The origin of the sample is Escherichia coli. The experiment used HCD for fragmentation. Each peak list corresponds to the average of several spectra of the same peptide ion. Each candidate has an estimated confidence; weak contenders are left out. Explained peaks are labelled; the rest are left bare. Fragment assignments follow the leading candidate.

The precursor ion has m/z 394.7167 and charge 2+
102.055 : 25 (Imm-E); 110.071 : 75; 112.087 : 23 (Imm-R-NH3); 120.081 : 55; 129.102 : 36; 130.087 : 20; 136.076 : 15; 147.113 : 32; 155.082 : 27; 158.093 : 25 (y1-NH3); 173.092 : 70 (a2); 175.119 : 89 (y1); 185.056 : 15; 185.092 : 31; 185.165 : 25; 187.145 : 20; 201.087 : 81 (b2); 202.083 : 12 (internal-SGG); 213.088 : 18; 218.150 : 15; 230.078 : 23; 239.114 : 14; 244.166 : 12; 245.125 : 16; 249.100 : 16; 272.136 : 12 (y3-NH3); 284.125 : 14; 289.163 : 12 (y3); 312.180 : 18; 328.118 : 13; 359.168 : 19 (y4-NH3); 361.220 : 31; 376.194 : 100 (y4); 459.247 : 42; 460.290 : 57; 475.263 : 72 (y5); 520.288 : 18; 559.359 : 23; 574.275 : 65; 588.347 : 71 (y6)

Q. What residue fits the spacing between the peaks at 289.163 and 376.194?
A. Subtraction gives 87.031, which matches the residue mass of serine (S) (87.032).

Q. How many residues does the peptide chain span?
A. 8 residues long.

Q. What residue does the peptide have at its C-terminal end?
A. The residue is arginine (R).

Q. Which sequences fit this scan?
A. {"AELVSGGR": "99%"}

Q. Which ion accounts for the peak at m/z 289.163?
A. m/z 289.163 is due to y3, that is, the last 3 residues (GGR), charge 1+.

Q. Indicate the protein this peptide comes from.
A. OriC-binding nucleoid-associated protein (cnu, P64467), residues 48 to 55.

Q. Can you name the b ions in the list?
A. b2.